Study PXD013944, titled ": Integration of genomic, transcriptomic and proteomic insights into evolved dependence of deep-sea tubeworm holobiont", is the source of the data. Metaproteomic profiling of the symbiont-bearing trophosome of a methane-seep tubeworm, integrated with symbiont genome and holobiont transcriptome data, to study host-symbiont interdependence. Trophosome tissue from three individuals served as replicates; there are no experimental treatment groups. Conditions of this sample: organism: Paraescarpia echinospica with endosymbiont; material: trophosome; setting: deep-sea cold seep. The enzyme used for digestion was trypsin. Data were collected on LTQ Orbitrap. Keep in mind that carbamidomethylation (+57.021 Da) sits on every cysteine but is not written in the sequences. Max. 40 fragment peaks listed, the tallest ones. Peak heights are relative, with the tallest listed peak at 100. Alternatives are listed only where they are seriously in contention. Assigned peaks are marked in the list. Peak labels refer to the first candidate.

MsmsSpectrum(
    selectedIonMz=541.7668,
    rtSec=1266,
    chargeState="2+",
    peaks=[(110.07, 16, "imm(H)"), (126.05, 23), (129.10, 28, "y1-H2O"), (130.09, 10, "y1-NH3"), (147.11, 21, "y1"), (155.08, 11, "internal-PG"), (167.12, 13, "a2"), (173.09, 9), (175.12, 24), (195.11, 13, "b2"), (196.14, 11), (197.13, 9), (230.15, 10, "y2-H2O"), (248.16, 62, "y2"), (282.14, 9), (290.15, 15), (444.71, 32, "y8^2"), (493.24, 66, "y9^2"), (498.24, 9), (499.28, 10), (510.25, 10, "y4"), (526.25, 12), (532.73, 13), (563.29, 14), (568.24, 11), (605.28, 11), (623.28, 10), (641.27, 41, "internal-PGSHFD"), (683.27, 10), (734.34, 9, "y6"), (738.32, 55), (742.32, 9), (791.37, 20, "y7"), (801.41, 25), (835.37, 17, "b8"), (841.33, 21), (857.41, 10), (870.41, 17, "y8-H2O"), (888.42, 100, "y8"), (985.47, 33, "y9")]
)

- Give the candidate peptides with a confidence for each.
  PPPGSHFDTK (99%)

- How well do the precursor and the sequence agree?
  The calculated m/z is 541.7669, so the error is -0.2 ppm.

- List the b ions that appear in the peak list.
  b2 and b8.

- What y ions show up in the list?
  y1, y2, y4, y6, y7, y8 and y9.

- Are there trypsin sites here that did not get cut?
  No missed cleavages.